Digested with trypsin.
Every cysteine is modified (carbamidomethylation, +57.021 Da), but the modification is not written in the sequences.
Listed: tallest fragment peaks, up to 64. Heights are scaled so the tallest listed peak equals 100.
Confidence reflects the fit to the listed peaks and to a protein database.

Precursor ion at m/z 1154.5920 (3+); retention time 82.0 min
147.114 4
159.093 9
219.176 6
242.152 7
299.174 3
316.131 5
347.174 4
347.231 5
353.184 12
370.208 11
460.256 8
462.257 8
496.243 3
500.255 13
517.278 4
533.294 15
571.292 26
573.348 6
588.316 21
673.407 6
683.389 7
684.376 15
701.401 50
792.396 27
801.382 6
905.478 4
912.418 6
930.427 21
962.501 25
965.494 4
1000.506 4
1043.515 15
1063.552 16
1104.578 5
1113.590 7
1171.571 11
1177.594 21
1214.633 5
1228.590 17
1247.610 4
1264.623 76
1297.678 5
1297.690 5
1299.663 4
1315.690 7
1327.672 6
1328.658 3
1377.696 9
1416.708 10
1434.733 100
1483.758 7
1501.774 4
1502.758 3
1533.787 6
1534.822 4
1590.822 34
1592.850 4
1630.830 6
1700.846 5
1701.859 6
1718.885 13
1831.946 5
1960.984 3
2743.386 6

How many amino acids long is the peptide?
32 residues in total.

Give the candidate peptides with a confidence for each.
QLQFALPDSLTTWEIQGVGISNTGICVADTVK 99%

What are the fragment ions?
147.11 -> y1; 347.23 -> y3; 462.26 -> y4; 533.29 -> y5; 792.40 -> y7; 905.48 -> y8; 962.50 -> y9; 1063.55 -> y10; 1177.59 -> y11; 1264.62 -> y12; 1377.70 -> y13; 1434.73 -> y14; 1533.79 -> y15; 1590.82 -> y16; 1718.89 -> y17; 1831.95 -> y18; 1960.98 -> y19; 242.15 -> b2; 370.21 -> b3; 517.28 -> b4; 588.32 -> b5; 701.40 -> b6; 1000.51 -> b9; 1113.59 -> b10; 1214.63 -> b11; 1315.69 -> b12; 1501.77 -> b13; 1630.83 -> b14; 1247.61 -> y12-NH3; 1416.71 -> y14-H2O; 1700.85 -> y17-H2O; 1701.86 -> y17-NH3; 2743.39 -> y26-H2O; 353.18 -> b3-NH3; 500.26 -> b4-NH3; 571.29 -> b5-NH3; 683.39 -> b6-H2O; 684.38 -> b6-NH3; 1297.68 -> b12-H2O; 1483.76 -> b13-H2O; 673.41 -> a6; 299.17 -> int IQG; 316.13 -> int WE; 347.17 -> int QFA; 460.26 -> int LQFA; 159.09 -> imm W

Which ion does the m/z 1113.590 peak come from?
Assignment for m/z 1113.590: b10, i.e. the first 10 residues (QLQFALPDSL), charge 1+.

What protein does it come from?
Complement C5 (C5, P01031), residues 785 to 816.